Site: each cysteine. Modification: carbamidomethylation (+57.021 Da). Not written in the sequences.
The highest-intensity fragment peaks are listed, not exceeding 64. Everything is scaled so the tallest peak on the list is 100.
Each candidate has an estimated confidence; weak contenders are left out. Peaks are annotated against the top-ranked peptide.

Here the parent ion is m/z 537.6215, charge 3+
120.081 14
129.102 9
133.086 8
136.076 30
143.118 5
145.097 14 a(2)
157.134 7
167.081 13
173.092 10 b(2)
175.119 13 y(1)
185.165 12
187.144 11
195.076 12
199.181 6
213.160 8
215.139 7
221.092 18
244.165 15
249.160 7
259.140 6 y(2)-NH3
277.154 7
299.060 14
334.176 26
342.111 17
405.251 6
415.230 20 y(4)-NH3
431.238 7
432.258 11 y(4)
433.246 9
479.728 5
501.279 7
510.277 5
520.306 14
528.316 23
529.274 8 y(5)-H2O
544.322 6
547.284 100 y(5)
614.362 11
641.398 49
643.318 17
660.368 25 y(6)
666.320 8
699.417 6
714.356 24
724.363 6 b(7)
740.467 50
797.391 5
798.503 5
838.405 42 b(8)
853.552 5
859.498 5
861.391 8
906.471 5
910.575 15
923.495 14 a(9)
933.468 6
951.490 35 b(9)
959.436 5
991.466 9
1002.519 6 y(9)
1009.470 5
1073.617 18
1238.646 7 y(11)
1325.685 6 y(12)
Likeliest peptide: TALSHVDNLIS[Formyl]GVTR [fairly high]
Molecular formula: C68H115N21O24
Precursor mass error: +0.2 ppm
Matched intensity: 36%
Observed mass: 1609.843 Da
Order taken from the database: T1-A2, H5-V6, G12-T14

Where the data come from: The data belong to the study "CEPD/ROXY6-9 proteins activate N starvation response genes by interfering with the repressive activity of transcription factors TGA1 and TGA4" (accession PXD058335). The sample was prepared from Arabidopsis thaliana. Sample conditions: strain: Col-0; material: root; treatment: biotin 150 µM, 1 h; extract: streptavidin pull-down of biotinylated proteins. Protein cleavage by trypsin. Acquisition instrument: Q Exactive HF. Note that fragments of known charge are reported as if singly charged.